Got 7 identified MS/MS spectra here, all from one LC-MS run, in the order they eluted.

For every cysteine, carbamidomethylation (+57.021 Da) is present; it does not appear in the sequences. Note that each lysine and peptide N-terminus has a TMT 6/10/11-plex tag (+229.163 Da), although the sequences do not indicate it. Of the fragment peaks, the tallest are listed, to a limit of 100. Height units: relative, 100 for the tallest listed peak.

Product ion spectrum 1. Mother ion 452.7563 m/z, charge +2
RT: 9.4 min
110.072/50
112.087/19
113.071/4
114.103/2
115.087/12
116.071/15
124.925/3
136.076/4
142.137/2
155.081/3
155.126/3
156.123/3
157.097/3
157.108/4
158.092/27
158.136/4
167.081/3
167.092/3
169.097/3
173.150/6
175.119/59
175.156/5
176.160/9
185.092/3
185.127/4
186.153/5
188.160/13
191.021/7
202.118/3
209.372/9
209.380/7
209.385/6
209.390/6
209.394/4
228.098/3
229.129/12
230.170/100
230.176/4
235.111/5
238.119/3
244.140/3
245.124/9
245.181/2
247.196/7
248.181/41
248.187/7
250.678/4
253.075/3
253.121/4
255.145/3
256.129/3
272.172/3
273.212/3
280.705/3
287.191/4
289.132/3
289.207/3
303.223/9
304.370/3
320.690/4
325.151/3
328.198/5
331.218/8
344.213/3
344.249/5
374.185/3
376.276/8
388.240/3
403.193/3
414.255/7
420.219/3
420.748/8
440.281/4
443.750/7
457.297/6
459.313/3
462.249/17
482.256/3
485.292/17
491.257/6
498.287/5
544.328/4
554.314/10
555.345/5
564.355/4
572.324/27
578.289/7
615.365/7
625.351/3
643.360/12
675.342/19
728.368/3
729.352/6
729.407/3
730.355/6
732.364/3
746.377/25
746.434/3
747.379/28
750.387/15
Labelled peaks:
- y1, 175.12
- y4, 420.22
- y5, 491.26
- y6, 578.29
- b2, 414.26
- b3, 485.29
- b4, 572.32
- b5, 643.36
- y1-18, 157.11
- y1-17, 158.09
- y2-18, 244.14
- y2-17, 245.12
- y4-17, 403.19
- b4-18, 554.31
- b5-18, 625.35
- a3, 457.30
- a4, 544.33
- a5, 615.37
- prec-18^2+, 443.75
- immonium R-17, 112.09
- tag ion, 230.17
Peptide call: PSASASR, almost certain
PTMs: only the fixed ones | Chemical formula: C34[13C]4H66N11[15N]O13 | Calculated mass: 903.4977 Da | Stretches of unproven order: none

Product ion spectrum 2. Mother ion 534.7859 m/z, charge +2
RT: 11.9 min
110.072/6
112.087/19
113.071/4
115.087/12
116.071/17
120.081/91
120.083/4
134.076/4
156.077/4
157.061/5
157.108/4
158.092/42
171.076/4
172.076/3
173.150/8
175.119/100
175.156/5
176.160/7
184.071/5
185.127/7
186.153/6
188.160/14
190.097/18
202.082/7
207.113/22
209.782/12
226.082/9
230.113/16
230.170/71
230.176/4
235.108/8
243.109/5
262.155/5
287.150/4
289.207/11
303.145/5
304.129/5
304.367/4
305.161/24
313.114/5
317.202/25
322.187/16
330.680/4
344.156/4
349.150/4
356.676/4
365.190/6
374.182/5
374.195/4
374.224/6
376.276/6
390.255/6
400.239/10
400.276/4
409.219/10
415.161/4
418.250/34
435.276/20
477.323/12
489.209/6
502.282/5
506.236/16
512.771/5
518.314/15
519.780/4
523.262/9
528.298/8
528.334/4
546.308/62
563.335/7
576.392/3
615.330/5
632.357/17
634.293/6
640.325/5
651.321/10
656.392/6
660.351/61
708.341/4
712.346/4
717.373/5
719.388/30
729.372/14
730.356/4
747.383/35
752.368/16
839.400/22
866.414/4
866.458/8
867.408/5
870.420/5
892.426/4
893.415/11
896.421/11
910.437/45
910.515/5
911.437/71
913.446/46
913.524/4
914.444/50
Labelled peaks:
- y1, 175.12
- y2, 322.19
- y3, 409.22
- y4, 523.26
- y5, 651.32
- y6, 752.37
- b1, 317.20
- b2, 418.25
- b3, 546.31
- b4, 660.35
- b5, 747.38
- y1-18, 157.11
- y1-17, 158.09
- y2-17, 305.16
- y4-17, 506.24
- y5-17, 634.29
- b2-18, 400.24
- b3-18, 528.30
- b5-18, 729.37
- b5-17, 730.36
- a1, 289.21
- a2, 390.26
- a3, 518.31
- a4, 632.36
- a5, 719.39
- int(NS-18), 184.07
- int(NS), 202.08
- int(SF-28), 207.11
- int(TQ), 230.11
- int(SF), 235.11
- int(QN), 243.11
- int(TQN), 344.16
- int(NSF), 349.15
- immonium R-17, 112.09
- immonium F, 120.08
- tag ion, 230.17
Peptide call: STQNSFR, almost certain
PTMs: only the fixed ones | Chemical formula: C42[13C]4H74N13[15N]O15 | Calculated mass: 1067.5563 Da | Stretches of unproven order: none

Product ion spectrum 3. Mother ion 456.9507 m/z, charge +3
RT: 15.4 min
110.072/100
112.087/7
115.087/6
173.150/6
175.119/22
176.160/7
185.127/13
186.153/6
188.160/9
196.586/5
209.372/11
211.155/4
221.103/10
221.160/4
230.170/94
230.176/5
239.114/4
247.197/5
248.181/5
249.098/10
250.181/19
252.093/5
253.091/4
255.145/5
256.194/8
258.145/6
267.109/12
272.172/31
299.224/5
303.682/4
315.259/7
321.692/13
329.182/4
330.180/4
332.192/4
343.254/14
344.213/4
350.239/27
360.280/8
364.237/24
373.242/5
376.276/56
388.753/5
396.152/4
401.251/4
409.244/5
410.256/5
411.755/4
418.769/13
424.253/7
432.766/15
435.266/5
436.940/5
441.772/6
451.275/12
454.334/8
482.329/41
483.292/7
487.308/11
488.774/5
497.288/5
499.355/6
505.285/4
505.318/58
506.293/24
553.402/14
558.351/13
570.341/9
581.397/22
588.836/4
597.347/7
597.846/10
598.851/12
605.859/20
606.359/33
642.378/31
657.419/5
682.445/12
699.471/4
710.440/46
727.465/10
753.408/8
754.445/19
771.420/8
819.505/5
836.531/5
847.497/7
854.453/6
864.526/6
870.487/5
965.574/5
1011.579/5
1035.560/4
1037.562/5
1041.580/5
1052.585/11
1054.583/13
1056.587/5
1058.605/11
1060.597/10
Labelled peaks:
- y1, 376.28
- y2, 505.32
- y3, 642.38
- y3^2+, 321.69
- y4, 771.42
- y5, 870.49
- b1, 343.25
- b2, 499.36
- b2^2+, 250.18
- b4, 727.47
- b4^2+, 364.24
- b5, 864.53
- b5^2+, 432.77
- b6^2+, 497.29
- y2-18, 487.31
- y4-18, 753.41
- y6-17^2+, 505.29
- b2-17, 482.33
- b3-17, 581.40
- b4-17, 710.44
- b5-17, 847.50
- b5-17^2+, 424.25
- b6-17^2+, 488.77
- a1, 315.26
- a4, 699.47
- a5, 836.53
- prec-17^3+, 451.28
- int(EH-28), 239.11
- int(EH-18), 249.10
- int(EH), 267.11
- int(EHE), 396.15
- immonium H, 110.07
- immonium R-17, 112.09
- tag ion, 230.17
Peptide call: LRVEHEK, almost certain
PTMs: only the fixed ones | Chemical formula: C55[13C]8H107N15[15N]2O16 | Calculated mass: 1367.8291 Da | Stretches of unproven order: none

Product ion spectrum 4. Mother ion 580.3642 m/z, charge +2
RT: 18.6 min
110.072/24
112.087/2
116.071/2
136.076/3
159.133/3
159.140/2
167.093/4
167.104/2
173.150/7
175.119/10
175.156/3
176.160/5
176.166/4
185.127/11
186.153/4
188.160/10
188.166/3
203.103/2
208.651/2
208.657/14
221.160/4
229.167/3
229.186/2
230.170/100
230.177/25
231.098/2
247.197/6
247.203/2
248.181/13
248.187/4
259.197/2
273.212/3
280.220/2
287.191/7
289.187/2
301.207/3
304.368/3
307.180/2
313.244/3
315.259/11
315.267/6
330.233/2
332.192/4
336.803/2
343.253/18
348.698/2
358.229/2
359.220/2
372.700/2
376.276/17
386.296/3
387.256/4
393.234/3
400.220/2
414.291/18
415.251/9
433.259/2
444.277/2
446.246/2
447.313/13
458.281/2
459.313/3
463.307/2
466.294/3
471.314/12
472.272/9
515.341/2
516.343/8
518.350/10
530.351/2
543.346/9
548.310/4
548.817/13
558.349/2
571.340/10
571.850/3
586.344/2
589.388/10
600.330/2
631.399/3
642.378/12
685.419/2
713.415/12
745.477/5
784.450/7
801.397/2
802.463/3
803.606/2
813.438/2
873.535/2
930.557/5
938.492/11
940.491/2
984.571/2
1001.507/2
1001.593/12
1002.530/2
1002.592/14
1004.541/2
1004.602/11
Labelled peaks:
- y1, 376.28
- y2, 447.31
- y3, 518.35
- y4, 589.39
- y6, 745.48
- y7, 873.54
- b1, 287.19
- b2, 415.25
- b3, 472.27
- b4, 571.34
- b5, 642.38
- b6, 713.42
- b7, 784.45
- a1, 259.20
- a2, 387.26
- a3, 444.28
- a4, 543.35
- a6, 685.42
- prec-17^2+, 571.85
- tag ion, 230.17
Peptide call: GQGVAAAK, almost certain
PTMs: only the fixed ones | Chemical formula: C45[13C]8H92N12[15N]2O14 | Calculated mass: 1158.7127 Da | Stretches of unproven order: none

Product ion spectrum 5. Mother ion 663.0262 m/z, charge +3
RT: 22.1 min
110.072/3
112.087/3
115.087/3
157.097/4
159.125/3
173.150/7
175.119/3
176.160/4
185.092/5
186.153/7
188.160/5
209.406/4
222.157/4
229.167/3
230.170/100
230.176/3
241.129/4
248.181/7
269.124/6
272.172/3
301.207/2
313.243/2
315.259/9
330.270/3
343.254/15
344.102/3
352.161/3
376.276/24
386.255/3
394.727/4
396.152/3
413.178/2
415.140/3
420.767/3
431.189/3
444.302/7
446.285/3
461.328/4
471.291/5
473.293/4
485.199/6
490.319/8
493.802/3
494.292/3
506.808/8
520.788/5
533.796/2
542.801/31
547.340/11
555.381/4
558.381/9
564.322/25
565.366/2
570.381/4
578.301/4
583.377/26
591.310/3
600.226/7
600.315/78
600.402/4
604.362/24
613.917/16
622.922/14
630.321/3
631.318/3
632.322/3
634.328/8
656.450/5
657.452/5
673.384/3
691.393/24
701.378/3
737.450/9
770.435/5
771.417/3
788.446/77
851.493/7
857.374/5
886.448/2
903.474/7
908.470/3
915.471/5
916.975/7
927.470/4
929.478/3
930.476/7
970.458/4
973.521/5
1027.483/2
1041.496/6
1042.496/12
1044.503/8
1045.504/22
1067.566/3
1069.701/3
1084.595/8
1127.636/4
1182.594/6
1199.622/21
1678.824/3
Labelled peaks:
- y1, 376.28
- y2, 490.32
- y3, 547.34
- y4, 604.36
- y5, 691.39
- y6, 788.45
- y6^2+, 394.73
- y7, 903.47
- b1, 343.25
- b2, 444.30
- b3, 600.40
- b8, 1084.60
- b8^2+, 542.80
- b9, 1199.62
- b9^2+, 600.32
- y2-17, 473.29
- y5-18, 673.38
- y6-18, 770.44
- y6-17, 771.42
- y7-17, 886.45
- b3-17, 583.38
- b5-17, 737.45
- b6-17, 851.49
- b8-17, 1067.57
- b8-18^2+, 533.80
- b9-17, 1182.59
- b9-18^2+, 591.31
- a1, 315.26
- int(PS-28), 157.10
- int(PS), 185.09
- int(PGN), 269.12
- int(PSGGN), 413.18
- int(PGNTD), 485.20
- int(PGNTDD), 600.23
- immonium R-17, 112.09
- tag ion, 230.17
Peptide call: ITRPGNTDDPSGGNK, almost certain
PTMs: only the fixed ones | Chemical formula: C77[13C]8H141N23[15N]2O29 | Calculated mass: 1986.0536 Da | Stretches of unproven order: P4-D8

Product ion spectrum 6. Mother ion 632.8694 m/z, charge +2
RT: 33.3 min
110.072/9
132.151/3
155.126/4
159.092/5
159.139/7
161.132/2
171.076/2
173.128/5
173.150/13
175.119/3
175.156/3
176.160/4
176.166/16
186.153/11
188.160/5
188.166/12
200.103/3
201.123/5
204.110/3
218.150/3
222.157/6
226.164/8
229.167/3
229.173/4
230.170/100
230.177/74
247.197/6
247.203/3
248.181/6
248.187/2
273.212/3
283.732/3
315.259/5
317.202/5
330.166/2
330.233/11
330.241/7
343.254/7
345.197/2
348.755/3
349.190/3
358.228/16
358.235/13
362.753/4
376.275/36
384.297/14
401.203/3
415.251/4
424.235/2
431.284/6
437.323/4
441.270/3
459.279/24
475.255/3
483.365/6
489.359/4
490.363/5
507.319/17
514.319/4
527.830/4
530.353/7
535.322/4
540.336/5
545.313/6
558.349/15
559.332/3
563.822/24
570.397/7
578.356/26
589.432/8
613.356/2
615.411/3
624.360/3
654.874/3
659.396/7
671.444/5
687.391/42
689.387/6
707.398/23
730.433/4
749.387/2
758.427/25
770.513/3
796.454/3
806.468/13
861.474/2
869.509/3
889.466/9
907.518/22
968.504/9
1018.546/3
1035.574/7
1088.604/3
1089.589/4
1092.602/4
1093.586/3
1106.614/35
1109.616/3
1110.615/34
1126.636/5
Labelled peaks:
- y1, 376.28
- y2, 507.32
- y3, 578.36
- y4, 707.40
- y5, 806.47
- y6, 907.52
- b1, 358.23
- b2, 459.28
- b3, 558.35
- b4, 687.39
- b5, 758.43
- b6, 889.47
- y4-18, 689.39
- y4-18^2+, 345.20
- b2-18, 441.27
- b3-18, 540.34
- a1, 330.23
- a2, 431.28
- a3, 530.35
- a4, 659.40
- a5, 730.43
- a6, 861.47
- prec-17^2+, 624.36
- int(TVE), 330.17
- int(TVEA), 401.20
- tag ion, 230.17
Peptide call: QTVEAMK, almost certain
PTMs: only the fixed ones | Chemical formula: C49[13C]8H99N11[15N]2O16S | Calculated mass: 1263.7263 Da | Stretches of unproven order: none

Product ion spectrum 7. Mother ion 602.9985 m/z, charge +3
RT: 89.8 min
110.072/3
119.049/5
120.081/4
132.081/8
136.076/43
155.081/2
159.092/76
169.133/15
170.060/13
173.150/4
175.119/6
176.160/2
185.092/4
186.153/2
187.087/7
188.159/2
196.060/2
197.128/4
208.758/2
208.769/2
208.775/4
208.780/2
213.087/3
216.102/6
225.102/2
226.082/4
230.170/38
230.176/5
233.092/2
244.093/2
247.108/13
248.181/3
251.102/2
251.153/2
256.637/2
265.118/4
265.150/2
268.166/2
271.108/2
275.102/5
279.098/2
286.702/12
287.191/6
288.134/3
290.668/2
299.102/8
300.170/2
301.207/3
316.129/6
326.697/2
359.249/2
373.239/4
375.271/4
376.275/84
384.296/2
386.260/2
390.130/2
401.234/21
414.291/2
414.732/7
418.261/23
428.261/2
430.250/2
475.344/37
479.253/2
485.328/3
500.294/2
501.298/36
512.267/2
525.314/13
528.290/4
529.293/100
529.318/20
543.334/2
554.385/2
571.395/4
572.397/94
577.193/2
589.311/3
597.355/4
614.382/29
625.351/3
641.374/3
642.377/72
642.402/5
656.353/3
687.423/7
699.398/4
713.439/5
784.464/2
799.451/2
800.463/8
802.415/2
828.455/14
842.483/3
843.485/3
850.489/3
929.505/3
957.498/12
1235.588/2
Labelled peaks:
- y1, 376.28
- y2, 475.34
- y3, 572.40
- y3^2+, 286.70
- y4, 687.42
- y5, 850.49
- b1, 287.19
- b2, 401.23
- b3, 529.29
- b4, 642.38
- b5, 828.46
- b6, 957.50
- b8, 1235.59
- y1-17, 359.25
- y3-18, 554.39
- b3-17, 512.27
- b4-17, 625.35
- a2, 373.24
- a3, 501.30
- a4, 614.38
- a5, 800.46
- a6, 929.51
- int(PV-28), 169.13
- int(DP-28), 185.09
- int(PV), 197.13
- int(DP), 213.09
- int(YD-28), 251.10
- int(YD), 279.10
- int(WE-28), 288.13
- int(LW), 300.17
- int(WE), 316.13
- immonium Y, 136.08
- immonium W, 159.09
- tag ion, 230.17
Peptide call: GNQLWEYDPVK, almost certain
PTMs: only the fixed ones | Chemical formula: C78[13C]8H129N17[15N]2O23 | Calculated mass: 1805.9718 Da | Stretches of unproven order: none

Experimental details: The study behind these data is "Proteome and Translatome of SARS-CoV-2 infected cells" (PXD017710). Organism(s): Homo sapiens. Recorded for this sample: run type: fraction series; material: cells; fraction: 4. The sample was digested using trypsin. For these measurements the instrument was Q Exactive HF and fragmentation was done by HCD.